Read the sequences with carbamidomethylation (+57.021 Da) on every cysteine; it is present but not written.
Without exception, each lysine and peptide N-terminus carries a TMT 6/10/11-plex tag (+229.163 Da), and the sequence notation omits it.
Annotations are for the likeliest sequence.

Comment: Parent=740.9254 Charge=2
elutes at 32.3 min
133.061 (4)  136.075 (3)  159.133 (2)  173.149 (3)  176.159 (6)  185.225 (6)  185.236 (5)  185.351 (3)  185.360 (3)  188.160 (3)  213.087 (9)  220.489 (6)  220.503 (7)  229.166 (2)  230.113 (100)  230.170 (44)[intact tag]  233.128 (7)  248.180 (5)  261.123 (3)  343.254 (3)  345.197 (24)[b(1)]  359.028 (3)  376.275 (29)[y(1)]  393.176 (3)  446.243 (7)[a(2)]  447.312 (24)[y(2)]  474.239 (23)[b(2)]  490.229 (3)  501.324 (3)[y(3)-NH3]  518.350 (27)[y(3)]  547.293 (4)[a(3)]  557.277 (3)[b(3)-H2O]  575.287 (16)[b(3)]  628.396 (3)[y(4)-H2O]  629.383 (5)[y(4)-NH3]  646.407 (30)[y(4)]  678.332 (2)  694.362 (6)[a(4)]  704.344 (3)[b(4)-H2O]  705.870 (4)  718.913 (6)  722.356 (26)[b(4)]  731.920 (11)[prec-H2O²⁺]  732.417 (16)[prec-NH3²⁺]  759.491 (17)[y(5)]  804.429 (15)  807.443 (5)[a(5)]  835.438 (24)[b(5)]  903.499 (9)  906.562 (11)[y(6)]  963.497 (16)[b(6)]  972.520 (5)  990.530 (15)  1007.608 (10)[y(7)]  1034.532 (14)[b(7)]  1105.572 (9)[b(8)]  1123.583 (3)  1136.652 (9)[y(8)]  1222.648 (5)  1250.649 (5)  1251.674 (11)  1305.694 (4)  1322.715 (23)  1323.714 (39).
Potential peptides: {"DETFIQAAK": 0.99}
Precursor error: +1.6 ppm | Bonds covered: 8 of 8 | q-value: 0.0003 | Protein: Carbon monoxide dehydrogenase (cooS, A0ABX6NDV2) | Location: 280-288 | Protein's organism: Oceanidesulfovibrio marinus | Neutral mass: 1479.836 Da

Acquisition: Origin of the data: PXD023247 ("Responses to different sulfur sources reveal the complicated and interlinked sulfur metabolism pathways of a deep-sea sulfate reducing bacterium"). The sample was obtained from Oceanidesulfovibrio marinus. Sample details: run type: fraction series; strain: CS1; material: cells. The enzyme used for digestion was trypsin. Instrument = Q Exactive Plus; fragmentation = HCD.